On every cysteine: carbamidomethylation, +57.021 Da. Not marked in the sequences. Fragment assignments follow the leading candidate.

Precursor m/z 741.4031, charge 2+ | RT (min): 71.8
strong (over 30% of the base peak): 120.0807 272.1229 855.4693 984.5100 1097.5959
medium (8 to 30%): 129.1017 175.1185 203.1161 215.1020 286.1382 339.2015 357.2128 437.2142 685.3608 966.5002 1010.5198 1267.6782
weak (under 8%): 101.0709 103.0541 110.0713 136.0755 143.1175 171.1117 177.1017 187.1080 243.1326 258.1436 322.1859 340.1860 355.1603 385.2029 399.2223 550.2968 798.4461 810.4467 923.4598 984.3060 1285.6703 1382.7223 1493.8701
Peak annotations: 175.1185 y1 +R, 322.1859 y2 +F, 685.3608 y5 +TYV, 798.4461 y6 +L, 855.4693 y7 +G, 984.5100 y8 +E, 1097.5959 y9 +L, 1382.7223 y12 +DGL, 215.1020 b2 +VD, 272.1229 b3 +G, 385.2029 b4 +L, 966.5002 y8-18, 187.1080 a2, 357.2128 a4, 143.1175 internal GL-28, 171.1117 internal GL, 243.1326 internal LE, 286.1382 internal DGL, 399.2223 internal DGLL, 120.0807 immonium F, 136.0755 immonium Y
Proposed sequence: VDGLLEGLTYVFR
Certainty: 99%
Modifications: none | Monoisotopic mass: 1480.7926 Da | Precursor mass error: -0.6 ppm | Intensity explained: 80% | Cleavages seen: 10 of 12 | Taxon: Mus musculus | Observed mass: 1480.792 Da | Order not fixed by the main ion series: T9-V11

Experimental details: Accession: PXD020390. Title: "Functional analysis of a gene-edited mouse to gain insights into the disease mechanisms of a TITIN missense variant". This one is from Mus musculus. Sample details: material: heart. Digestion of the proteins employed trypsin. Data acquired on Q Exactive.